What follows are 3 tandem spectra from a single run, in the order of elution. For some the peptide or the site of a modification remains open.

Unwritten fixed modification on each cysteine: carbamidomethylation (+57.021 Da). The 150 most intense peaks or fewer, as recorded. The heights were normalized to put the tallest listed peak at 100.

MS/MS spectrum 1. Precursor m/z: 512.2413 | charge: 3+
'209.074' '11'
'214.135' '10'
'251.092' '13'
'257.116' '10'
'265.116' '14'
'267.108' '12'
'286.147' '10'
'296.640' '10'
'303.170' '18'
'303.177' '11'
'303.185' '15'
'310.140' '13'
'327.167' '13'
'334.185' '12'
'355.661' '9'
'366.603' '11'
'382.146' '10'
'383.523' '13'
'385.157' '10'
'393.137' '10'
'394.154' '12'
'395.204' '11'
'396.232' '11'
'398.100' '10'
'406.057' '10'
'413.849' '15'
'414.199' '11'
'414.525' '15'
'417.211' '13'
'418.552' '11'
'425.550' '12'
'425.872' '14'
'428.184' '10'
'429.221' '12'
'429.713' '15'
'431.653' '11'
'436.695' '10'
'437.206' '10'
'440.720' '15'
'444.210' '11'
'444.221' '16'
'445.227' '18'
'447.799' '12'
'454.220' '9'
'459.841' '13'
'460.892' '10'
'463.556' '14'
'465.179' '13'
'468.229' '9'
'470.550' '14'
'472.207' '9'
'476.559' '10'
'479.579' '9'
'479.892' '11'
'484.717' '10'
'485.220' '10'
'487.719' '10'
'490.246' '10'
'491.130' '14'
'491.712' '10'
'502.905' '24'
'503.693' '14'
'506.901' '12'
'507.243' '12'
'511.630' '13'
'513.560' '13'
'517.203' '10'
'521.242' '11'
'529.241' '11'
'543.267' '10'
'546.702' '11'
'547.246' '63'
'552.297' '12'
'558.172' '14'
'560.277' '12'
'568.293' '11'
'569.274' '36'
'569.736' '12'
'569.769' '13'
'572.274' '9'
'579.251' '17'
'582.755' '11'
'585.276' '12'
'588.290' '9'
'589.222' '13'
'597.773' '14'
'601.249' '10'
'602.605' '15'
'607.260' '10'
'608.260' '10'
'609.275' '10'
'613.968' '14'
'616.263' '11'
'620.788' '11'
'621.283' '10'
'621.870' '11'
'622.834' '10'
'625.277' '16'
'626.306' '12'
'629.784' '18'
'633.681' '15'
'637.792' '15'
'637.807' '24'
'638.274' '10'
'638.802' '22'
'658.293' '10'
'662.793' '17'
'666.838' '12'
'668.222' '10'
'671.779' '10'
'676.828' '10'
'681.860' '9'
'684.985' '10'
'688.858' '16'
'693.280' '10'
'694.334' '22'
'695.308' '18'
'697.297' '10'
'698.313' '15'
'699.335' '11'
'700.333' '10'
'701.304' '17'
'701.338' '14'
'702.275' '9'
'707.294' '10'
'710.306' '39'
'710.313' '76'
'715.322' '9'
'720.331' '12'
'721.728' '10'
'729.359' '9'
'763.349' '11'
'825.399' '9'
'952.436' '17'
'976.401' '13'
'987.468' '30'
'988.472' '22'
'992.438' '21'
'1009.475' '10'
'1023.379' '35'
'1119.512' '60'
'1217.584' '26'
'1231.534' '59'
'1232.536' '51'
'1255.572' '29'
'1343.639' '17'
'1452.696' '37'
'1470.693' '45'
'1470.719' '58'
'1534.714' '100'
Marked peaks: y2 +QR 303.177 | y4 +ED 547.246 | y5 +Y 710.313 | y5(2+) 355.661 | y7 +NK 952.436 | y8 +G 1009.475 | y9(2+) +Q 569.274 | y10(2+) +H 637.792 | y11(2+) +I 694.334 | b6 697.297 | b7 +K 825.399 | y2-NH3 286.147 | y4-H2O 529.241 | y4-H2O(2+) 265.116 | y5-NH3 693.280 | y8-NH3 992.438 | y9-H2O 1119.512 | b3-CH4SO 334.185 | b10-NH3(2+) 608.260
Call: M[+15.9949]IHQGNKYEDQR (near certain)
Calculated mass: 1533.6994 Da | Precursor error: +1.7 ppm | Cleavages seen: 9 of 11 | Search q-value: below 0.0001

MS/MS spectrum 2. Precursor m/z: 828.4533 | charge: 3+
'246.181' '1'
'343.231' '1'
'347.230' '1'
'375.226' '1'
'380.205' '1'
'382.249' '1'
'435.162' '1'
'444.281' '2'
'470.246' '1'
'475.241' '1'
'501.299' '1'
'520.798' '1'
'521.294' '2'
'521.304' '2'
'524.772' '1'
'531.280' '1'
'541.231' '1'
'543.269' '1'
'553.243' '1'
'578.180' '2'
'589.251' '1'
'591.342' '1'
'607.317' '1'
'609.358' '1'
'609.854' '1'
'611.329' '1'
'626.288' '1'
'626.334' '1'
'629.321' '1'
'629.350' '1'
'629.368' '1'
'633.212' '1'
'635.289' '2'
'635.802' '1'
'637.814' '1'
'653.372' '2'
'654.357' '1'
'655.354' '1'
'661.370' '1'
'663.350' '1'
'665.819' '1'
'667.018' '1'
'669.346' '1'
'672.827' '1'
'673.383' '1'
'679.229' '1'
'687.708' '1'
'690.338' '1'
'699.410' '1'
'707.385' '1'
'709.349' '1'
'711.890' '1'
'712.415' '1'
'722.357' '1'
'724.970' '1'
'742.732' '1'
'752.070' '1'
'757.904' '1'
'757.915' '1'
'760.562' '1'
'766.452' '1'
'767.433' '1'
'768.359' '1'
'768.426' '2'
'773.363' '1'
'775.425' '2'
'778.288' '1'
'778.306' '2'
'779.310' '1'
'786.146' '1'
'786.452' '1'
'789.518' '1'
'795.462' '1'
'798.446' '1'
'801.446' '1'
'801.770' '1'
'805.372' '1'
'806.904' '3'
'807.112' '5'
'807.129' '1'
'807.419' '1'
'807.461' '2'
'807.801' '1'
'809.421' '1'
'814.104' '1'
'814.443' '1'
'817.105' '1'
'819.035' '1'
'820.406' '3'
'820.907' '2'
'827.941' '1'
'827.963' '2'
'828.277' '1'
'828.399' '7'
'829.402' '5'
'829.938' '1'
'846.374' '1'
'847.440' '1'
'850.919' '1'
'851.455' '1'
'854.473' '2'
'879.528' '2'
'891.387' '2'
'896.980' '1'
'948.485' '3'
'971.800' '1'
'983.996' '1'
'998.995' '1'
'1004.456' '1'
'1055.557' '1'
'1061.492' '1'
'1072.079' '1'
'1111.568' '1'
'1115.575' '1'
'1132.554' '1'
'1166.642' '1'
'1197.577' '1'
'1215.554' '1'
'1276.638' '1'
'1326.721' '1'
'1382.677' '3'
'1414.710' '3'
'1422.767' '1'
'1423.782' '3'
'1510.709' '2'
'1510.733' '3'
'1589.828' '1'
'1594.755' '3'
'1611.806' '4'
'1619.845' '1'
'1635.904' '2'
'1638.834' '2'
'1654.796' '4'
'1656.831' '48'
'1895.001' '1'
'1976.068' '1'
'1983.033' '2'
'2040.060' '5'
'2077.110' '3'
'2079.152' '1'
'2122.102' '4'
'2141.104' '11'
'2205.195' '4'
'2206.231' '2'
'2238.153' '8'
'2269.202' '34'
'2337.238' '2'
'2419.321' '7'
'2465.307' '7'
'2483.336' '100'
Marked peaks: y2 +VK 246.181 | y3 +E 375.226 | y6 +NPI 699.410 | y9(2+) +QGR 520.798 | y13 1422.767 | y13(2+) 711.890 | y14(2+) +I 768.426 | y16(2+) +AT 854.473 | y18 +QM[+15.9949] 1983.033 | y19 +G 2040.060 | y20 +T 2141.104 | y21 +K 2269.202 | b3 +TIK 343.231 | b4 +T 444.281 | b5 +G 501.299 | b6 +Q 629.368 | b8 +M[+15.9949]A 847.440 | b9 +T 948.485 | b10(2+) +I 531.280 | b21 2238.153 | b22 +V 2337.238 | y12-H2O(2+) 654.357 | y19-CH4SO 1976.068 | y20-CH4SO 2077.110 | y21-CH4SO 2205.195 | b16-NH3 1611.806 | prec-CH4SO(3+) 807.112 | prec 2483.336 | y9(2+)+i 521.294 | y9(2+)+i 521.304
Call: TIKTGQM[+15.9949]ATIPIGDQGRNPIEVK (near certain)
Calculated mass: 2482.3214 Da | Precursor error: +6.7 ppm | Cleavages seen: 14 of 22 | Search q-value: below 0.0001

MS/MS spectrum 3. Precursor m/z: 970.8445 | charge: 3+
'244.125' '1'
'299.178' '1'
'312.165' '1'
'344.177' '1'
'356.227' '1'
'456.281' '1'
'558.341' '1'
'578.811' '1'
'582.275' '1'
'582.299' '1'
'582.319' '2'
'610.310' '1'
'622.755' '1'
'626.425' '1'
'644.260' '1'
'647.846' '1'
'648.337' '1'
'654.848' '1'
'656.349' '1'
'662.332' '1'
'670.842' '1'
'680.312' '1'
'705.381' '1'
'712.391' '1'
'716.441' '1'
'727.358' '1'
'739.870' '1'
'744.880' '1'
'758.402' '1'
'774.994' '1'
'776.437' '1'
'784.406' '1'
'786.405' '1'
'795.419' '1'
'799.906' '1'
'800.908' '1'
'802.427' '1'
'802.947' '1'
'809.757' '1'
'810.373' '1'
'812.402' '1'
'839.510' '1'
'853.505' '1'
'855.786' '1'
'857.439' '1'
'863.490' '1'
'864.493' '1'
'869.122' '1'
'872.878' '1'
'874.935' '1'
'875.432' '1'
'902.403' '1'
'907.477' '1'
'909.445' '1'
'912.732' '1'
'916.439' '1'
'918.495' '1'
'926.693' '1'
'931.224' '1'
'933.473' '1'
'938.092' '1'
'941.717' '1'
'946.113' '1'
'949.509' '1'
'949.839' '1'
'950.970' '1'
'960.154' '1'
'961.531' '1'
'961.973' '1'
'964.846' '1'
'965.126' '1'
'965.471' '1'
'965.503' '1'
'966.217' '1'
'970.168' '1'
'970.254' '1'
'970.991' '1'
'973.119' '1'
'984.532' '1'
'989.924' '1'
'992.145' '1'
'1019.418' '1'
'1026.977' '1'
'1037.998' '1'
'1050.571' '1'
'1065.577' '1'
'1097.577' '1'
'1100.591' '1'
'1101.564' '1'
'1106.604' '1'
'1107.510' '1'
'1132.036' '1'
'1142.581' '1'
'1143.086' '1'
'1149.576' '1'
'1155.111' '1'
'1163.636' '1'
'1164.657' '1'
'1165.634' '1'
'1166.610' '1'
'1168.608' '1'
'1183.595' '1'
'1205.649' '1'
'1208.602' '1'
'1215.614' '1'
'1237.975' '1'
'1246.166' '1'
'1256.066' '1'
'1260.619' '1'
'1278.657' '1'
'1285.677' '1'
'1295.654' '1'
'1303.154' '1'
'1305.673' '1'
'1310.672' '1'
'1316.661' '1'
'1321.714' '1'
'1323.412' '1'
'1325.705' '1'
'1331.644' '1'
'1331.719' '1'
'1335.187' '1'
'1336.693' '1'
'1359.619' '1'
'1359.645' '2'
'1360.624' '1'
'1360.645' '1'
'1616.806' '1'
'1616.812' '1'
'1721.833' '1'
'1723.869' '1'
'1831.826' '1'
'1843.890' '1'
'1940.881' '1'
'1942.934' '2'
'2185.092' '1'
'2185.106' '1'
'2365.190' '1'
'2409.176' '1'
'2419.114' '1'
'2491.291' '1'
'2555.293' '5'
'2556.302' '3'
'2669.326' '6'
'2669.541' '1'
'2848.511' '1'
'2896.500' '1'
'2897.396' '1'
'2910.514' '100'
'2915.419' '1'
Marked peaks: y11 1359.645 | y18 2185.106 | y19(2+) +V 1142.581 | y22 +PSS 2555.293 | y23 +N 2669.326 | y23(2+) 1335.187 | b3 +IKN 356.227 | b8 839.510 | b12 1310.672 | b13(2+) +L 712.391 | b14(2+) +K 776.437 | b18(2+) 984.532 | y11-CH4SO 1295.654 | y22-CH4SO 2491.291 | b6-NH3 610.310 | prec-CH4SO(3+) 949.509 | prec-H2O(3+) 964.846 | prec 2910.514 | prec-CH4SO(3+)+i 949.839 | y19(2+)+i 1143.086 | y11+i 1360.645 | y22+i 2556.302
Call: IKNPSSVLNLEDLKPGVYM[+15.9949]LEFTMR (toss-up); alternatively IKNPSSVLNLEDLKPGVYMLEFTM[+15.9949]R (long shot)

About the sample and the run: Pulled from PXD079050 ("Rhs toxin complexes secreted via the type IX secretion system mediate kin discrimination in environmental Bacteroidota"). Taxonomy: Chryseobacterium nematophagum. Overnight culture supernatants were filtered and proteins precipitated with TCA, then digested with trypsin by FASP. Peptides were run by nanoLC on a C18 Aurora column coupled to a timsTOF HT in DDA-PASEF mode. Recorded for this sample: material: culture supernatant (secreted proteins); genotype: wild type; time: overnight culture; extract: TCA precipitation. The peptides result from digestion with trypsin. Instrument for these spectra: timsTOF HT.